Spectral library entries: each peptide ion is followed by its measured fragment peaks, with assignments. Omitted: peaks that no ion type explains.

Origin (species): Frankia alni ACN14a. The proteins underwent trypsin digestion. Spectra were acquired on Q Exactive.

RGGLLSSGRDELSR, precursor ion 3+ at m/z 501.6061
112.087	10 = immonium R-17;
157.108	8 = y(1)-18;
158.093	15 = y(1)-17;
175.119	52 = y(1);
375.235	12 = y(3);
384.235	18 = b(4);
495.604	29 = prec-18^3;
495.932	100 = prec-17^3;
497.318	17 = b(5);
504.276	18 = y(4);
564.791	24 = b(11)^2;
619.304	16 = y(5);
621.333	11 = b(12)^2;
664.851	16 = b(13)^2;
665.349	18 = b(13)^2 M+1;
673.855	44 = y(13)^2;
815.404	10 = y(7)-17
Chance of being right: 99%

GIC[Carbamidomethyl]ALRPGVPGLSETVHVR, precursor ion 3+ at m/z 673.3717
143.118	35 = a(2);
155.081	20 = internal PG;
175.119	40 = y(1);
411.246	11 = y(3);
547.800	33 = y(10)^2;
611.364	22 = y(5);
671.368	13 = b(6);
740.404	15 = y(6);
808.960	12 = y(15)^2;
827.437	46 = y(7);
844.487	23 = y(16)^2;
896.514	31 = a(9);
924.504	100 = b(9);
997.547	19 = y(9);
1078.580	12 = b(11);
1094.596	20 = y(10)
Chance of being right: 99%

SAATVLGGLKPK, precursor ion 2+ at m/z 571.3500
84.082	12 = immonium K-17;
86.097	55 = immonium L/I;
129.103	98 = y(1)-18;
131.082	42 = a(2);
159.077	80 = b(2);
173.093	23 = internal AT;
173.129	17 = internal TV-28;
201.124	15 = internal TV;
212.104	20 = b(3)-18;
226.155	12 = y(2)-18;
228.135	12 = internal LGG;
230.114	40 = b(3);
244.166	53 = y(2);
313.151	62 = b(4)-18;
331.162	33 = b(4);
341.220	20 = internal LGGL;
372.261	13 = y(3);
412.220	44 = b(5)-18;
430.231	12 = b(5);
542.365	14 = y(5);
599.388	85 = y(6);
712.472	100 = y(7);
811.541	36 = y(8);
912.593	24 = y(9);
983.627	16 = y(10)
Chance of being right: 99%

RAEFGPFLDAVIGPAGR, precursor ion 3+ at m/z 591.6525
155.082	7 = internal GP;
175.119	23 = y(1);
185.165	21 = internal VI-28;
200.619	7 = y(4)^2;
213.160	9 = internal VI;
229.118	13 = internal LD;
329.669	17 = b(6)^2;
357.188	7 = b(3);
400.230	34 = y(4);
403.204	7 = b(7)^2;
440.225	8 = y(5)-17;
457.252	100 = y(5);
459.744	10 = b(8)^2;
504.257	7 = b(4);
517.260	13 = b(9)^2;
561.279	35 = b(5);
570.337	79 = y(6);
669.406	19 = y(7);
740.443	10 = y(8);
777.404	9 = a(7);
805.400	53 = b(7);
855.471	14 = y(9);
918.487	7 = b(8);
1033.512	39 = b(9);
1104.549	33 = b(10);
1175.625	10 = a(11);
1203.615	15 = b(11)
Chance of being right: 99%

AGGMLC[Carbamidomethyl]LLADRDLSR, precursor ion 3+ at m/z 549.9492
129.066	16 = b(2);
173.128	12 = internal LS-28;
175.119	30 = y(1);
186.087	33 = b(3);
201.123	16 = internal LS;
274.122	13 = internal LC[Carbamidomethyl];
323.685	18 = y(5)^2;
375.236	22 = y(3);
416.717	10 = y(7)^2;
473.259	16 = y(8)^2;
529.802	27 = y(9)^2;
609.817	88 = y(10)^2;
666.359	100 = y(11)^2;
731.880	12 = y(12)^2;
760.391	37 = y(13)^2;
788.901	50 = y(14)^2;
928.488	10 = y(8)-17
Chance of being right: 99%